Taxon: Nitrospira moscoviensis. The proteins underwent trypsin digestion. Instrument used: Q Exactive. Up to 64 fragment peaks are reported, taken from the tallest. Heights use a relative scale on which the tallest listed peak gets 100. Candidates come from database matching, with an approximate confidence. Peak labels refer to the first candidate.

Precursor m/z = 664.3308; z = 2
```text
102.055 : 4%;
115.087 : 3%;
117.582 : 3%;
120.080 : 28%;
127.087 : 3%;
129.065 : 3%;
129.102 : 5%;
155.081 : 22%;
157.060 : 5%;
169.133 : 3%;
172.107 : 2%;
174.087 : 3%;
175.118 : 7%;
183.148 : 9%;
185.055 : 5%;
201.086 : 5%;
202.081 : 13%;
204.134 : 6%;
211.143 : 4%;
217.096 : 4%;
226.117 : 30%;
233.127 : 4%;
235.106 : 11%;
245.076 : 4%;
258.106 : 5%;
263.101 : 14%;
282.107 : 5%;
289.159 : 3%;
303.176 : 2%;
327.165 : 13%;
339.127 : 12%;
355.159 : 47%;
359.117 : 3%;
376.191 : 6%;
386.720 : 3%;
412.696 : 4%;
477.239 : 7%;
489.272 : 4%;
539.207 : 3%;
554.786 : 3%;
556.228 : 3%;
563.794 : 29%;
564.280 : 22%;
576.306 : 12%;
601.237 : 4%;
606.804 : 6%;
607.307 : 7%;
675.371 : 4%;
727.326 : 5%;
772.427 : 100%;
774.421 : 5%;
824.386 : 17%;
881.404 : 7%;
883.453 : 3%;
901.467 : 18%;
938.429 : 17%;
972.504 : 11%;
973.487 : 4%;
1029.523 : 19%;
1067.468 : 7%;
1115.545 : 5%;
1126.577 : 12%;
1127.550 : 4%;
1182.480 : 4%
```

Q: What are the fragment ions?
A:
772.427 → y_8
355.159 → internal PGAE
226.117 → internal PGA
563.794 → y_12²⁺
155.081 → internal PG
1029.523 → y_11
901.467 → y_9
202.081 → b_2
339.127 → b_4-NH3
576.306 → y_6
1126.577 → y_12
972.504 → y_10
175.118 → y_1
376.191 → y_4
282.107 → b_3-NH3
201.086 → internal AE
185.055 → b_2-NH3
258.106 → internal GAE
489.272 → y_5
102.055 → E immonium
675.371 → y_7
127.087 → internal PG-CO
539.207 → b_6-NH3
174.087 → a_2
289.159 → y_3
129.065 → internal GA
554.786 → y_12-H2O²⁺
556.228 → b_6
883.453 → y_9-H2O
386.720 → y_8²⁺

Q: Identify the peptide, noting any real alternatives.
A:
1. SNPGAEPVSLSGGR 0.99

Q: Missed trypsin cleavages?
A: None present.